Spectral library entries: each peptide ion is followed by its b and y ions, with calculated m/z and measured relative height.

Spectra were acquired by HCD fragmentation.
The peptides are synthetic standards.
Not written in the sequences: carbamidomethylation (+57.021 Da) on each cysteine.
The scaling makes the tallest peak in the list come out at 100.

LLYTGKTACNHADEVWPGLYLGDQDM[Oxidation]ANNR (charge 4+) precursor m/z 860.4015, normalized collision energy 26
	175.119; 10 "y1"
	227.175; 11 "b2"
	289.162; 12 "y2"
	390.239; 6 "b3"
	432.685; 7 "y7²⁺"
	474.242; 19 "y4"
	490.199; 6 "y8²⁺"
	491.286; 4 "b4"
	518.709; 13 "y9²⁺"
	575.251; 26 "y10²⁺"
	620.630; 4 "b16³⁺"
	621.277; 18 "y5"
	652.981; 2 "b17³⁺"
	656.783; 14 "y11²⁺"
	671.988; 6 "b18³⁺"
	709.682; 2 "b19³⁺"
	723.346; 6 "b13²⁺"
	736.304; 32 "y6"
	764.037; 2 "b20³⁺"
	787.867; 16 "b14²⁺"
	790.362; 12 "y14²⁺"
	837.401; 54 "b15²⁺"
	864.363; 20 "y7"
	864.373; 20 "y22³⁺"
	930.441; 69 "b16²⁺"
	978.967; 3 "b17²⁺"
	979.390; 19 "y8"
	1007.478; 59 "b18²⁺"
	1036.411; 100 "y9"
	1064.020; 45 "b19²⁺"
	1145.552; 22 "b20²⁺"
	1149.495; 21 "y10"
	1312.559; 9 "y11"
	1673.795; 3 "b15"
	1859.875; 3 "b16"

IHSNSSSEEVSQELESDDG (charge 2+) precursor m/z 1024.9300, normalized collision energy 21
	191.066; 3 "y2"
	393.125; 17 "y4"
	522.168; 34 "y5"
	635.252; 24 "y6"
	707.808; 11 "b13²⁺"
	713.321; 7 "b7"
	764.294; 23 "y7"
	828.871; 45 "b15²⁺"
	842.364; 10 "b8"
	872.387; 23 "b16²⁺"
	892.353; 13 "y8"
	929.901; 39 "b17²⁺"
	971.406; 23 "b9"
	979.385; 63 "y9"
	987.414; 51 "b18²⁺"
	1070.475; 100 "b10"
	1078.453; 14 "y10"
	1157.507; 18 "b11"
	1285.566; 27 "b12"
	1414.608; 28 "b13"
	1527.692; 35 "b14"
	1656.735; 23 "b15"

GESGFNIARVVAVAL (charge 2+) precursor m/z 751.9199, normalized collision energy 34
	132.102; 46 "y1"
	187.071; 43 "b2"
	203.139; 100 "y2"
	274.103; 13 "b3"
	302.207; 7 "y3"
	331.125; 5 "b4"
	373.245; 2 "y4"
	466.733; 33 "b9²⁺"
	472.313; 1 "y5"
	478.193; 5 "b5"
	516.267; 32 "b10²⁺"
	565.801; 13 "b11²⁺"
	592.236; 2 "b6"
	601.320; 18 "b12²⁺"
	650.854; 3 "b13²⁺"
	686.373; 1 "b14²⁺"
	705.320; 4 "b7"
	727.482; 6 "y7"
	776.357; 2 "b8"
	798.520; 23 "y8"
	911.604; 10 "y9"
	932.458; 18 "b9"
	1025.647; 23 "y10"
	1031.527; 27 "b10"
	1130.595; 26 "b11"
	1172.715; 6 "y11"
	1201.632; 73 "b12"
	1229.736; 6 "y12"
	1300.701; 22 "b13"
	1316.769; 5 "y13"
	1371.738; 6 "b14"

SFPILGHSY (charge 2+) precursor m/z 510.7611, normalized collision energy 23
	182.081; 1 "y1"
	235.108; 9 "b2"
	269.113; 1 "y2"
	332.160; 1 "b3"
	393.711; 100 "y7²⁺"
	406.172; 1 "y3"
	445.245; 1 "b4"
	463.194; 3 "y4"
	467.245; 1 "y8²⁺"
	576.278; 6 "y5"
	689.362; 2 "y6"
	752.409; 1 "b7"
	786.414; 28 "y7"